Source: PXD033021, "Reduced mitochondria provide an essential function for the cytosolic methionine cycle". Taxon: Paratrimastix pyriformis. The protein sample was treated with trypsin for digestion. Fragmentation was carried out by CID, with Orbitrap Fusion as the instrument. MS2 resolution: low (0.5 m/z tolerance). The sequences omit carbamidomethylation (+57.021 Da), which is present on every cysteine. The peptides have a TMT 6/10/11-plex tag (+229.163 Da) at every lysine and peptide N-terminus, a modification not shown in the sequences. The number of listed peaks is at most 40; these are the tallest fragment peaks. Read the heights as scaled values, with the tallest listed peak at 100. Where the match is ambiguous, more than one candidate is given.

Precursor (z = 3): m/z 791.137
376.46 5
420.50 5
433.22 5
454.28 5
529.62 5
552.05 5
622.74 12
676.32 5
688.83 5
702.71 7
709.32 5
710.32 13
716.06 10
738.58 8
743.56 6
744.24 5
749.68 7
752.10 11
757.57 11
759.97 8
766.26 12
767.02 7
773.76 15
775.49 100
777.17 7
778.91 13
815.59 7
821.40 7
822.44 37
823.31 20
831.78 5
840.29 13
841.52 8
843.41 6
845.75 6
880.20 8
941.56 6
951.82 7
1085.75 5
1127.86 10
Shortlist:
- VLPAVLPPDLWTPLLGDAVR, 0.90
Molecular formula: C110[13C]4H184N25[15N]O28; Share of listed intensity explained: 52%; Bonds covered: 5 of 19; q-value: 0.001; Precursor neutral mass: 2370.389 Da; Residues the ladder does not order: V1-V5, P7-L10, P13-R20
Marked peaks: 622.74 is b(10)++, 709.32 is b(5), 716.06 is b(11)++, 757.57 is b(12)-H2O++, 766.26 is b(12)++ or y(14)-H2O++, 775.49 is y(14)++, 822.44 is b(6), 823.31 is b(6) 13C, 831.78 is y(15)++, 840.29 is y(8), 941.56 is y(9)